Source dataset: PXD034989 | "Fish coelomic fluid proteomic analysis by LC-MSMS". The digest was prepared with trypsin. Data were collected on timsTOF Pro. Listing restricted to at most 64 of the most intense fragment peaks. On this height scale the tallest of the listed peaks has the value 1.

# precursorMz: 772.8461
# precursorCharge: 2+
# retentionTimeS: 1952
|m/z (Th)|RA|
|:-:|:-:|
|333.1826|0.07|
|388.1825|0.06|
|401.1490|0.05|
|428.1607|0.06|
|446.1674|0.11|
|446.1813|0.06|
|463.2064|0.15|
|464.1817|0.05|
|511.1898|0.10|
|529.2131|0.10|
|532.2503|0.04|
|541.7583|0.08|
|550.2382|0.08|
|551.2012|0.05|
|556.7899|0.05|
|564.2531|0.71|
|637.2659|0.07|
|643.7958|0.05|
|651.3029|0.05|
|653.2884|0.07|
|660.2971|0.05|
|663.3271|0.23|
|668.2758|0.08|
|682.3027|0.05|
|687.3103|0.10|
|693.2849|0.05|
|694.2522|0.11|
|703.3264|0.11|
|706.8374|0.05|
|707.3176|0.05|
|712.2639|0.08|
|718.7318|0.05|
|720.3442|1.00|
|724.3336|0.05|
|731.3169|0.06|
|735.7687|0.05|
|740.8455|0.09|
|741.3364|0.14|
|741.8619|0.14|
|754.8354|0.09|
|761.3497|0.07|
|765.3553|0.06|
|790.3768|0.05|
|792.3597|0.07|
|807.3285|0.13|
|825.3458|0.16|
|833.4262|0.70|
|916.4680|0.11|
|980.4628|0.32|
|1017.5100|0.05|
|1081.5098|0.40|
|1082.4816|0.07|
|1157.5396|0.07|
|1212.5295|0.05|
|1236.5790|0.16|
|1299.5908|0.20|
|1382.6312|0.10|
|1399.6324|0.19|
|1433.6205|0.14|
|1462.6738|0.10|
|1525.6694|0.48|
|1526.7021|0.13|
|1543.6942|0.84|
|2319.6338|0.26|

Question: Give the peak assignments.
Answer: 463.2064 = y3 | 564.2531 = y4 | 663.3271 = y5 | 720.3442 = y6 | 833.4262 = y7 | 980.4628 = y8 | 1081.5098 = y9 | 1299.5908 = y11 | 464.1817 = b5 | 712.2639 = b7 | 825.3458 = b8 | 1082.4816 = b11 | 446.1813 = y3-NH3 | 916.4680 = y8-CH4SO | 1017.5100 = y9-CH4SO | 532.2503 = y9-H2O++ | 1382.6312 = y12-H2O | 446.1674 = b5-H2O | 694.2522 = b7-H2O | 761.3497 = b8-CH4SO | 807.3285 = b8-H2O | 740.8455 = p-CH4SO++

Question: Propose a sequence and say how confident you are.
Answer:
#1 GSTSMTM[Oxidation]LGVTC[Carbamidomethyl]QR 99%

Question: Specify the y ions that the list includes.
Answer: y3, y4, y5, y6, y7, y8, y9 and y11.

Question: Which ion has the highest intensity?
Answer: The m/z 720.3442 peak is y6, meaning the last 6 residues (GVTCQR), charge 1+.